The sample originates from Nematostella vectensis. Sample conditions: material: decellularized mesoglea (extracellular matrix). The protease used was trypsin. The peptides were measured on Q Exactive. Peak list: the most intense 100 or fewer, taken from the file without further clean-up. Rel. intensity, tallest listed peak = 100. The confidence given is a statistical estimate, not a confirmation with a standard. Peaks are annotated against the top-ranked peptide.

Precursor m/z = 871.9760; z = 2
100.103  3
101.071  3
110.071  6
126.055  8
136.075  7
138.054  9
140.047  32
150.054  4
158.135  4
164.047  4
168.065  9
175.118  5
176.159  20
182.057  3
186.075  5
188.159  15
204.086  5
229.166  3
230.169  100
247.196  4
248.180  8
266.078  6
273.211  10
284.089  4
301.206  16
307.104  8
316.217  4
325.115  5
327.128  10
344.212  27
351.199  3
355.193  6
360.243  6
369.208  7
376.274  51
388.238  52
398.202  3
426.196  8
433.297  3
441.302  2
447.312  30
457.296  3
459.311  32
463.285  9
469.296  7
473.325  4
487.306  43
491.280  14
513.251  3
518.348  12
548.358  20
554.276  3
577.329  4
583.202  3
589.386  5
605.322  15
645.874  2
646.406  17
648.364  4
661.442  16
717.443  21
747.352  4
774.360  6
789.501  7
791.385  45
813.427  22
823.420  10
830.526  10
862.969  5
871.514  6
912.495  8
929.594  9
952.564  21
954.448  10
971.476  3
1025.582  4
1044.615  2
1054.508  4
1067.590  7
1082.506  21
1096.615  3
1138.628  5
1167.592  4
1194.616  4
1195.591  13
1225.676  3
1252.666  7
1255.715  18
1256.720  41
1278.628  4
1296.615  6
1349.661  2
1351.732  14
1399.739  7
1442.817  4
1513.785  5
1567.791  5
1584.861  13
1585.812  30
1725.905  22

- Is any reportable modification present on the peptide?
  Modified: yes (a TMT 6/10/11-plex tag on the N-terminus and a TMT 6/10/11-plex tag on K11).

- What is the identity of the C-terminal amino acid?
  Lysine (K).

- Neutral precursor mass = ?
  1741.937 Da; that is (m/z − 1.00728) times 2.

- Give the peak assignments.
  101.071: Imm-Q
136.075: Imm-Y
230.169: cleaved tag
316.217: a1
344.212: b1
376.274: y1
447.312: y2
463.285: a2
491.280: b2
548.358: y3
577.329: a3
605.322: b3
661.442: y4
774.360: b5-17
789.501: y5
791.385: b5
862.969: prec-18^2
952.564: y6
954.448: b6
1054.508: a7
1067.590: y7
1082.506: b7
1138.628: y8
1167.592: a8
1195.591: b8
1252.666: y9
1278.628: b9-18
1349.661: b10-18
1399.739: y10

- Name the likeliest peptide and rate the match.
  (+229.16)-NFNADYQLTAK(+229.16)
How sure: very high

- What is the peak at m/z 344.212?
  That peak, m/z 344.212, is b1: the first residue (N), charge 1+.

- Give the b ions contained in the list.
  b1, b2, b3, b5, b6, b7 and b8.